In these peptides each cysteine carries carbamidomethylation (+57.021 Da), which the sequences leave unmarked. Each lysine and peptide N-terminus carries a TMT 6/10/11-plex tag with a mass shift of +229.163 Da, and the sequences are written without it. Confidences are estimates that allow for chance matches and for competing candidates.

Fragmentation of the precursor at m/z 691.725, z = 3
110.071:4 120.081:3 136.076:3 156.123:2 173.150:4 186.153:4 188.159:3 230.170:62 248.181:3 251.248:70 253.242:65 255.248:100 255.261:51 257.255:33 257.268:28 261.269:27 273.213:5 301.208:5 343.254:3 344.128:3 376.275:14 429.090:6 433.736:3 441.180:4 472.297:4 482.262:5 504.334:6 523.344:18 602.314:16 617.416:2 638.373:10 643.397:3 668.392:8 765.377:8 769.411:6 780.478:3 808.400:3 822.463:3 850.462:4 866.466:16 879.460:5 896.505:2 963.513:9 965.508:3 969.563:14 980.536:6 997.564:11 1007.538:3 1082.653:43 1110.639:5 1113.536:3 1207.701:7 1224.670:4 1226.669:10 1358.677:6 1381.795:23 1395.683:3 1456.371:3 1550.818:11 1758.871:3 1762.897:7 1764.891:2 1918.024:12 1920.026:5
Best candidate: IEGRPGASLPPMDFK
Confidence: very high
Modifications: only the fixed ones | Calculated monoisotopic mass: 2072.1494 Da | Intensity explained: 32% | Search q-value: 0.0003 | Source protein: Pyruvate carboxylase (A0A3Q2FYH2) | Residues: 975-989 | Organism: Cyprinodon variegatus | Neutral mass: 2072.153 Da | Order not shown by the fragments: G3-S8
What each peak is: 120.081 = imm(F), 230.170 = cleaved tag, 343.254 = b1+, 376.275 = y1+, 433.736 = y5++, 472.297 = b2+, 482.262 = y6++, 523.344 = y2+, 638.373 = y3+, 668.392 = b4-NH3+, 769.411 = y4+, 822.463 = b6-NH3+, 866.466 = y5+, 963.513 = y6+, 969.563 = a8+, 980.536 = b8-NH3+, 997.564 = b8+, 1082.653 = a9+, 1110.639 = b9+, 1207.701 = b10+, 1550.818 = b13+

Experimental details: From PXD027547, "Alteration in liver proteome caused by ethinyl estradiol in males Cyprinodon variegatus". The specimen is from Cyprinodon variegatus. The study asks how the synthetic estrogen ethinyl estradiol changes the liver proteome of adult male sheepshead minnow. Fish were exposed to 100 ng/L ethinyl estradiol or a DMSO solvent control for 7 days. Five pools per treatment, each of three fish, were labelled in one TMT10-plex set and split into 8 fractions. Recorded for this sample: run type: fraction series; material: liver; sex: male; TMT mix: 5 ethinyl estradiol 100 ng/L pools and 5 solvent control (DMSO) pools; time: 7 days exposure. Cleaved with trypsin. Measurements were performed with LTQ Orbitrap Elite as the instrument.